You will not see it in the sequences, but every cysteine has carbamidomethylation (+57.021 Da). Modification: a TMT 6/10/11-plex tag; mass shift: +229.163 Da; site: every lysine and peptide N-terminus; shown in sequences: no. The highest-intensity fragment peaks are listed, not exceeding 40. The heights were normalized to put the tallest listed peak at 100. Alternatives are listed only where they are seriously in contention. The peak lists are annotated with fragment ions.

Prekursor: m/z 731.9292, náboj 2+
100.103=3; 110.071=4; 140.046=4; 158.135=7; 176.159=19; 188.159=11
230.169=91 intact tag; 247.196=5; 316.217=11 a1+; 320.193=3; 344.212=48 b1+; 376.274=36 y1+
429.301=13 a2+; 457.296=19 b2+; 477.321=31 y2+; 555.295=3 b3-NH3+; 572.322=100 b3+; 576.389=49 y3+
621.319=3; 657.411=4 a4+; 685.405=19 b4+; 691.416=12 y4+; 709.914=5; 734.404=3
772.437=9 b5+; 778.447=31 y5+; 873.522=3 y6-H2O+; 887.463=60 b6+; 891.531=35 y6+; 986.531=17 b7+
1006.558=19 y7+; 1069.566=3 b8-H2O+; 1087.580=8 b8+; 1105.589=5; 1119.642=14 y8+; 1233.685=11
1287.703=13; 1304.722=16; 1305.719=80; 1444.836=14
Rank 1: NLDISDVTK
Conf.: 0.99
Other contenders: none close
PTMs: only the fixed ones
Elemental formula: C58[13C]8H113N13[15N]2O21
Theoretical neutral mass: 1461.8445 Da
Precursor mass error: -0.4 ppm
Cleavages seen: 8 of 8
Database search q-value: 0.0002
Taxon: Nematostella vectensis
Neutral mass: 1461.844 Da
Order not fixed by the main ion series: none

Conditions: Material from Nematostella vectensis was analysed. Sample conditions: material: decellularized mesoglea (extracellular matrix). The enzyme used for digestion was trypsin. The mass spectrometer used for acquisition was Q Exactive.